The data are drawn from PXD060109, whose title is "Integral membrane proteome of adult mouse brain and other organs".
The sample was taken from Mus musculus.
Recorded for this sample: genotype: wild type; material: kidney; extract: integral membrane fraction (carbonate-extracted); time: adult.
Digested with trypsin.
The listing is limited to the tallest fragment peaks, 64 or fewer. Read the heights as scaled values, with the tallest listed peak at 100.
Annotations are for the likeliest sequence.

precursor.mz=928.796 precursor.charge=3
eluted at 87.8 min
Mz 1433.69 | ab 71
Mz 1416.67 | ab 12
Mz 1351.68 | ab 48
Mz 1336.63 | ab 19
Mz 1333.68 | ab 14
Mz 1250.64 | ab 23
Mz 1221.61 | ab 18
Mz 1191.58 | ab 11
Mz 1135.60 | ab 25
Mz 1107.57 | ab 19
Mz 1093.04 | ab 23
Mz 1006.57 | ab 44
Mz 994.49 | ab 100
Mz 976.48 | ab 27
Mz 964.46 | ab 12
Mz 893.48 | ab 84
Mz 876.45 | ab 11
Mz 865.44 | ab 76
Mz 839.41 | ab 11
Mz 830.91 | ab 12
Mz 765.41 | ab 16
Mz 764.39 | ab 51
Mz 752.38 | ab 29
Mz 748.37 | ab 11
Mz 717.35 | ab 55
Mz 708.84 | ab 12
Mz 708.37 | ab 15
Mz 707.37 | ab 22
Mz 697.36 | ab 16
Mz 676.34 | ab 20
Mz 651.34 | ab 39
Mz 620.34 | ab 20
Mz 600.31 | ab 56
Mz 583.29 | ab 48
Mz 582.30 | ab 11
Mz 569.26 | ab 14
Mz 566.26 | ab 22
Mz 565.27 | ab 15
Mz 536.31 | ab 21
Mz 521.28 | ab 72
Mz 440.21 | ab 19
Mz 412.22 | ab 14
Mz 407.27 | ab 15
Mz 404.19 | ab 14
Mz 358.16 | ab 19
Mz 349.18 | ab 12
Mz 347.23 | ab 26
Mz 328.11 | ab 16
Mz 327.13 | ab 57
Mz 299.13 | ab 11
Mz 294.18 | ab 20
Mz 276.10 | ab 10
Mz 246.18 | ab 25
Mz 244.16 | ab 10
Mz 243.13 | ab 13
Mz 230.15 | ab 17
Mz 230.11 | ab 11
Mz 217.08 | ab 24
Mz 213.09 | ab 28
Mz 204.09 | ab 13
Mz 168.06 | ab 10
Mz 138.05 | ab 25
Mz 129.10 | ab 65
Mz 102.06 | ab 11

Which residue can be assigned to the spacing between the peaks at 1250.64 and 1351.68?
Subtraction gives 101.04, which matches the residue mass of threonine (T) (101.05).

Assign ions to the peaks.
imm E 102.06, int PD 213.09, int DT 217.08, int TQ 230.11, b2 230.15, int LE 243.13, y2 246.18, int C[Propionamide]T 276.10, int PPV 294.18, int PDN 327.13, y3 347.23, b6 2+ 349.18, int LED 358.16, int C[Propionamide]TK 404.19, int PPVL 407.27, int PDNI 440.21, y4 521.28, int PPVLE 536.31, b5-H2O 582.30, b5-NH3 583.29, b5 600.31, y5 620.34, int PPVLED 651.34, b12 2+ 676.34, b6 697.36, y6 707.37, y13-NH3 2+ 708.84, y13 2+ 717.35, y7 764.39, b15 2+ 839.41, y8 865.44, b8-NH3 876.45, b8 893.48, y9-H2O 976.48, y9 994.49, b9 1006.57, y20 2+ 1093.04, y10 1107.57, b10 1135.60, y11 1221.61, b11 1250.64, b12-H2O 1333.68, y12 1336.63, b12 1351.68, y13-NH3 1416.67, y13 1433.69

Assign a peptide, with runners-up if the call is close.
KTQNQPPVLEDTPDNIETGSVC[Propionamide]TKV (0.90)

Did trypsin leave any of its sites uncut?
Uncut after K1 and K24; total 2.

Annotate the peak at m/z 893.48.
m/z 893.48 is labelled b8, which refers to the first 8 residues (KTQNQPPV), charge 1+.

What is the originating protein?
Solute carrier family 23 member 1 (Slc23a1, Q9Z2J0), residues 581 to 605.

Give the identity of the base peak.
For m/z 994.49, the assignment is y9: the last 9 residues (ETGSVCTKV), charge 1+.